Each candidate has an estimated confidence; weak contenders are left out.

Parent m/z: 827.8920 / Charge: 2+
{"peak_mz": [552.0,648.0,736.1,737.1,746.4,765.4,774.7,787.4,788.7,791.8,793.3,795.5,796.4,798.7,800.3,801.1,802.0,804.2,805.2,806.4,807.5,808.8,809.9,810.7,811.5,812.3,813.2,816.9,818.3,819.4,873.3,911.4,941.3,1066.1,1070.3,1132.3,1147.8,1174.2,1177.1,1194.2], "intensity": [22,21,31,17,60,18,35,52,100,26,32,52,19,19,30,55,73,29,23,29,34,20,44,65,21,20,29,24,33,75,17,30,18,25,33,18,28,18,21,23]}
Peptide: YPSIQNTDLADFDR
Match confidence: 90%
Mods: none; Elemental formula: C72H107N19O26; Theoretical neutral mass: 1653.7635 Da; Explained intensity: 15%; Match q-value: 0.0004; Residues whose order the peaks leave open: P2-I4, N6-T7, L9-A10, D11-R14
Peak annotations:
552.0 → y4+
736.1 → y6+
737.1 → y6+ 13C
746.4 → y13++
804.2 → b7+
1066.1 → y9+
1194.2 → y10+

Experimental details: Proteolytic enzyme: trypsin. MS2 fragmentation method: CID. Fragments were measured at unit resolution, so match them within 0.5 m/z.